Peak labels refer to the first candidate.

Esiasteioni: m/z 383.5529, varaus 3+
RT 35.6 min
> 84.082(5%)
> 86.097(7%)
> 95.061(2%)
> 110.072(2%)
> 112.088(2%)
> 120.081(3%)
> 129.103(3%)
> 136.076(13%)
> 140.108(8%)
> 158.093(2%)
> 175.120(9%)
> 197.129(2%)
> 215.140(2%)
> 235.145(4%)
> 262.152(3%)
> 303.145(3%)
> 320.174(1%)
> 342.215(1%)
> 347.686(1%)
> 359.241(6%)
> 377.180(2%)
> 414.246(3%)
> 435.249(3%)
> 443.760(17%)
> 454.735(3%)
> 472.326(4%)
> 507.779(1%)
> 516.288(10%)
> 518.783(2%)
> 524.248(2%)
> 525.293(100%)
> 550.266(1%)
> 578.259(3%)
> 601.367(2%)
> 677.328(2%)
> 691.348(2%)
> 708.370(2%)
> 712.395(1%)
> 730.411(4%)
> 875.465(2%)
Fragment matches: y1 (175.12); y2 (359.24); y3 (472.33); y4 (601.37); y5 (730.41); y6++ (443.76); y7++ (525.29); b5 (677.33); y1-NH3 (158.09); y2-NH3 (342.22); y5-H2O (712.40); y6-NH3++ (435.25); y7-H2O++ (516.29); a2 (235.15); internal YR (320.17); internal YREE (578.26); immonium L/I (86.10); immonium R-NH3 (112.09); immonium Y (136.08)
Putative peptide: VYREELK(prop)R
Confidence: 90%
Alternatives: none close
Chemical formula: C51H85N15O15
Theoretical neutral mass: 1147.6350 Da
Bond coverage: 7 of 7
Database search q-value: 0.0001

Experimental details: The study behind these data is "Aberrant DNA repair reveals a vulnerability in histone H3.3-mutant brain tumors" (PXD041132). In terms of species, the sample is from Homo sapiens. The enzyme used for digestion was trypsin. The instrument in this experiment was Q Exactive HF; ions were fragmented by HCD.